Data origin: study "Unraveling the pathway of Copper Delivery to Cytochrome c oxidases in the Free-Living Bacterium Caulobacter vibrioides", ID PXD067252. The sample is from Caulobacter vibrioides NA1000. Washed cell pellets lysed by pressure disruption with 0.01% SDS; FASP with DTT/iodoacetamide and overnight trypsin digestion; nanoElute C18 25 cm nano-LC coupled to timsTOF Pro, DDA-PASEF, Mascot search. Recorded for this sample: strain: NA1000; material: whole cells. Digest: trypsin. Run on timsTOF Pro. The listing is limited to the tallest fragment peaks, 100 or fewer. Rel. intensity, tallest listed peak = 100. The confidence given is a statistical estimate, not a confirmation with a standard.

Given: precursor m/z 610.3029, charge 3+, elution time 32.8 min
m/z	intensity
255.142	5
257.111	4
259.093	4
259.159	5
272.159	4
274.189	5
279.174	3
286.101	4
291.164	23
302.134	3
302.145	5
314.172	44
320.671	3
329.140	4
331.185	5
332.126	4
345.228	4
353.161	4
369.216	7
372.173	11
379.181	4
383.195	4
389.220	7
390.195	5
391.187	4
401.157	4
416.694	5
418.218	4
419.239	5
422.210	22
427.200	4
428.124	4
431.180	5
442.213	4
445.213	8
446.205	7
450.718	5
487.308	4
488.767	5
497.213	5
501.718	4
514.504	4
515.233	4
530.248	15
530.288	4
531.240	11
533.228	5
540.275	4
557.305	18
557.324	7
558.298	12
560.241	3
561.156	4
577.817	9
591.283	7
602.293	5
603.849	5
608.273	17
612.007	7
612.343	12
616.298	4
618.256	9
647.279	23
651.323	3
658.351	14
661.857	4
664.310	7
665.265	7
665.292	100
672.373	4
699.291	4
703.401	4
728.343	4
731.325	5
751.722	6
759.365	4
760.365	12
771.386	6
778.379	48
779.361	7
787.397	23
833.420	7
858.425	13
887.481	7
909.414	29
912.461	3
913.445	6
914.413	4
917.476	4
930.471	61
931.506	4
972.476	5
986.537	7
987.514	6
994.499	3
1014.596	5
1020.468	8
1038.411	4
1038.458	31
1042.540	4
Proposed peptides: {"VTAEEIEAGAAETPADVR": "90%"}
Modifications: none | Chemical formula: C76H125N21O31 | Calculated monoisotopic mass: 1827.8850 Da | Mass error: +1.0 ppm | Matched intensity: 13% | Cleavages seen: 8 of 17 | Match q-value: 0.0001 | Taxon: Caulobacter vibrioides | Precursor neutral mass: 1827.887 Da | Residues whose order the peaks leave open: V1-A3, I6-A10, P14-A15, V17-R18
Ion assignments:
mz,ion
272.159,b3
274.189,y2
320.671,y6-H2O^2
383.195,b4-H2O
389.220,y3
530.248,b5
540.275,y5-NH3
557.305,y5
658.351,y6
779.361,y15^2
787.397,y7
858.425,y8